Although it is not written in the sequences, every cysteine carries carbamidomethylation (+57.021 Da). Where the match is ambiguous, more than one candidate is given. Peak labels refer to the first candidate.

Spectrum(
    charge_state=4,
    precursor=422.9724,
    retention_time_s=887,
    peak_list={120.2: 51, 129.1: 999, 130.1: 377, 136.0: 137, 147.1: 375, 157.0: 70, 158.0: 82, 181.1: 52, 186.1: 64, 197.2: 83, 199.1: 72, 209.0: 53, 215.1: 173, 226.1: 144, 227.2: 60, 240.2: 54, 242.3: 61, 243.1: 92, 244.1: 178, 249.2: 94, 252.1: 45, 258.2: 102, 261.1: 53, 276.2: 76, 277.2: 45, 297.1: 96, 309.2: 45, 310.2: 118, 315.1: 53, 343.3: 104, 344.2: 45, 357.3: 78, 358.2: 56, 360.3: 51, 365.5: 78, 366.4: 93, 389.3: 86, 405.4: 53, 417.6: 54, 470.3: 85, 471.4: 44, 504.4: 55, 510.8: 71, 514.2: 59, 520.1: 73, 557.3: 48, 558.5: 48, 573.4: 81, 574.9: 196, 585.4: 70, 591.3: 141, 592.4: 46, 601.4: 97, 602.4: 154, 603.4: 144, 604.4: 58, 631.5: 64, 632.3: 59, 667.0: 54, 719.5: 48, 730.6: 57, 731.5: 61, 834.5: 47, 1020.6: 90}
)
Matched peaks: y1+ = 147.1; y2+ = 276.2; y3+ = 389.3; y4+ = 504.4; y5+ = 591.3; y6+ = 719.5; y6++ = 360.3; y7+ = 834.5; y7++ = 417.6; y9+ = 1020.6; y9++ = 510.8; y10++ = 574.9; y11++ = 631.5; y12++ = 667.0; b2+ = 243.1; b3+ = 357.3; y1-H2O+ = 129.1; y2-H2O+ = 258.2; b2-NH3+ = 226.1; a2+ = 215.1; y5+ 13C = 592.4
Leading candidate: LENALKGEDKSDIEK
Estimated probability: 0.99
Mods: none
Molecular formula: C71H121N19O28
Explained intensity: 46%
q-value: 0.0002

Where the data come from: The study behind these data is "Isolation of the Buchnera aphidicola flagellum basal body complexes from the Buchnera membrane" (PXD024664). Organism: Buchnera aphidicola str. APS (Acyrthosiphon pisum). Tests a procedure to isolate flagellum basal body complexes from the membrane of the aphid endosymbiont Buchnera aphidicola. Samples were taken at five successive purification steps (lysate, pH 10, first spin, third spin, final pellet) and analysed by proteomics to follow the enrichment of flagellum-related proteins. Buchnera cells isolated from pea aphids, lysed (lysozyme, EDTA, Triton, DNase), pH 10, 5000g spins, 30,000g pellet in TET buffer; SDS-PAGE bands excised; C18 nanoLC-MS/MS on Orbitrap Fusion, HCD; SEQUEST/Proteome Discoverer. The sample: strain: APS (symbiont of Acyrthosiphon pisum); material: Buchnera cells isolated from pea aphids; host: Acyrthosiphon pisum line LSR1, 4th instar. The peptides come from proteins digested with trypsin. Run on Orbitrap Fusion. Fragment tolerance: 0.5 m/z.